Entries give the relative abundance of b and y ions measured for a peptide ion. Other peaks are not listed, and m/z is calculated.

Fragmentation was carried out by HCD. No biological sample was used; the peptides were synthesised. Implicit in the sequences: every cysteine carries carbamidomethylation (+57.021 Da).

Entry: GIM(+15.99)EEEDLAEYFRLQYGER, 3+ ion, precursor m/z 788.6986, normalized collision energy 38
    171.113,24 <b2>
    175.119,66 <y1>
    304.162,6 <y2>
    318.148,14 <b3>
    383.198,10 <y6++>
    461.249,5 <y7++>
    524.246,17 <y4>
    534.783,8 <y8++>
    616.315,41 <y9++>
    652.305,6 <y5>
    680.836,18 <y10++>
    716.354,42 <y11++>
    765.389,22 <y6>
    772.896,100 <y12++>
    830.410,50 <y13++>
    894.931,55 <y14++>
    959.453,57 <y15++>
    1023.974,57 <y16++>

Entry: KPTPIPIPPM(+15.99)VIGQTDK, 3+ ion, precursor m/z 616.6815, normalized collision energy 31
    147.113,4 <y1>
    226.155,4 <b2>
    262.140,3 <y2>
    269.173,1 <b5++>
    317.700,10 <b6++>
    327.203,2 <b3>
    331.179,1 <y6++>
    363.187,3 <y3>
    374.242,1 <b7++>
    422.768,2 <b8++>
    424.255,1 <b4>
    454.231,1 <y8++>
    491.246,1 <y4>
    502.758,14 <y9++>
    537.340,34 <b5>
    544.812,2 <b10++>
    548.267,11 <y5>
    551.284,100 <y10++>
    594.346,1 <b11++>
    607.826,1 <y11++>
    634.392,3 <b6>
    656.352,1 <y12++>
    661.352,9 <y6>
    747.476,57 <b7>
    760.420,7 <y7>
    761.421,2 <y14++>
    907.455,3 <y8>
    1004.508,14 <y9>
    1088.617,1 <b10>
    1101.561,9 <y10>
    1187.686,1 <b11>

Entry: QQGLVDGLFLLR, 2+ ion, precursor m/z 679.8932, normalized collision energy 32
    175.119,12 <y1>
    257.124,11 <b2>
    288.203,5 <y2>
    314.146,5 <b3>
    401.287,5 <y3>
    427.230,4 <b4>
    466.782,2 <y8++>
    526.298,2 <b5>
    548.355,6 <y4>
    661.440,3 <y5>
    718.461,40 <y6>
    833.488,100 <y7>
    932.556,51 <y8>
    1045.641,5 <y9>
    1102.662,33 <y10>
    1230.720,1 <y11>

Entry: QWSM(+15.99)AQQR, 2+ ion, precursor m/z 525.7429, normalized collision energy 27
    175.119,52 <y1>
    303.178,38 <y2>
    315.145,23 <b2>
    325.158,19 <y5++>
    368.674,75 <y6++>
    431.236,54 <y3>
    461.714,7 <y7++>
    502.273,82 <y4>
    620.250,7 <b5>
    649.309,30 <y5>
    736.341,100 <y6>
    922.420,7 <y7>

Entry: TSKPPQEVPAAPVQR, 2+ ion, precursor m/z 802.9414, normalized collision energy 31
    175.119,3 <y1>
    414.235,3 <b4>
    499.299,3 <y4>
    596.328,6 <y11++>
    644.854,100 <y12++>
    708.902,8 <y13++>
    738.426,28 <y7>
    768.389,3 <b7>
    837.494,7 <y8>
    964.510,2 <b9>
    966.537,2 <y9>
    1094.595,3 <y10>
    1191.648,15 <y11>
    1288.701,18 <y12>

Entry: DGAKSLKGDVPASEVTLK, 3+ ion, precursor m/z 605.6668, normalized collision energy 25
    147.113,8 <y1>
    173.056,4 <b2>
    244.093,3 <b3>
    260.197,4 <y2>
    350.703,2 <b7++>
    361.245,3 <y3>
    372.188,2 <b4>
    379.214,4 <b8++>
    422.742,100 <y8++>
    436.727,30 <b9++>
    459.220,2 <b5>
    460.313,3 <y4>
    486.261,61 <b10++>
    534.788,6 <b11++>
    570.306,5 <b12++>
    572.304,10 <b6>
    613.822,1 <b13++>
    622.348,2 <y12++>
    676.388,10 <y6>
    678.344,4 <b14++>
    700.399,5 <b7>
    722.406,11 <y14++>
    727.878,4 <b15++>
    747.425,13 <y7>
    757.420,2 <b8>
    778.402,5 <b16++>
    786.454,6 <y15++>
    834.944,2 <b17++>
    844.477,85 <y8>
    872.447,5 <b9>
    943.546,7 <y9>
    971.516,26 <b10>
    1115.594,2 <y11>

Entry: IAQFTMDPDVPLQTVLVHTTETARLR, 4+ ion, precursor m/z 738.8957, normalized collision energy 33
    175.119,44 <y1>
    185.128,21 <b2>
    313.187,23 <b3>
    395.223,2 <y10+++>
    542.797,10 <y9++>
    592.331,16 <y10++>
    612.355,15 <y16+++>
    616.389,4 <y5>
    648.873,24 <y11++>
    692.344,4 <b6>
    698.407,17 <y12++>
    716.071,4 <y19+++>
    748.931,37 <y13++>
    807.371,8 <b7>
    812.960,44 <y14++>
    846.479,3 <y7>
    869.502,18 <y15++>
    918.029,100 <y16++>
    967.563,14 <y17++>
    1019.450,6 <b9>
    1025.076,4 <y18++>
    1073.603,20 <y19++>
    1118.519,7 <b10>
    1131.116,5 <y20++>